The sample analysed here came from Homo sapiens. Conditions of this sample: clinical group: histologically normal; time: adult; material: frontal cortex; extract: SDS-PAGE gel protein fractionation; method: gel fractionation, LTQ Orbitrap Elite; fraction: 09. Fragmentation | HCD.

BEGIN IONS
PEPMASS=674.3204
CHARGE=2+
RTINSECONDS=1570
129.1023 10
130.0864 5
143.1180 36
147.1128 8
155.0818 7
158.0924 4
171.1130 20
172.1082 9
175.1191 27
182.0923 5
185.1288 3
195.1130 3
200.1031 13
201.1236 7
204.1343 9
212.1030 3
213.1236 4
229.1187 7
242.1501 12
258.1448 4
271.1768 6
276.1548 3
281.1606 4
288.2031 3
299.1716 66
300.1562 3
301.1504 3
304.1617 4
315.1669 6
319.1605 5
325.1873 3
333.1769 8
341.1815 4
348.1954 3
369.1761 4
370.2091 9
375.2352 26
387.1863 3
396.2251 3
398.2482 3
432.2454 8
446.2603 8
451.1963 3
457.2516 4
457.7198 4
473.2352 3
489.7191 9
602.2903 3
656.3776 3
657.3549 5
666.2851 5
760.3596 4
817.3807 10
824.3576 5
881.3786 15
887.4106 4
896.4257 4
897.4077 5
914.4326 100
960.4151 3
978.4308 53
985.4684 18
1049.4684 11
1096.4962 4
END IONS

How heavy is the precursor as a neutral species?
1346.626 Da, calculated as (m/z − 1.00728) × 2.

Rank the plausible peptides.
GIQAPGGTSQM(+15.99)ER (99%)

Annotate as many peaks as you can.
m/z 143.1180: a_2
m/z 155.0818: internal PG
m/z 158.0924: y_1-17
m/z 171.1130: b_2
m/z 172.1082: internal QA-28
m/z 175.1191: y_1
m/z 200.1031: internal QA
m/z 212.1030: internal PGG
m/z 242.1501: internal IQ
m/z 271.1768: a_3
m/z 281.1606: b_3-18
m/z 299.1716: b_3
m/z 304.1617: y_2
m/z 370.2091: b_4
m/z 451.1963: y_3
m/z 457.7198: y_9-64^2
m/z 489.7191: y_9^2
m/z 602.2903: y_5-64
m/z 666.2851: y_5
m/z 760.3596: y_7-64
m/z 817.3807: y_8-64
m/z 824.3576: y_7
m/z 881.3786: y_8
m/z 914.4326: y_9-64
m/z 960.4151: y_9-18
m/z 978.4308: y_9
m/z 985.4684: y_10-64
m/z 1049.4684: y_10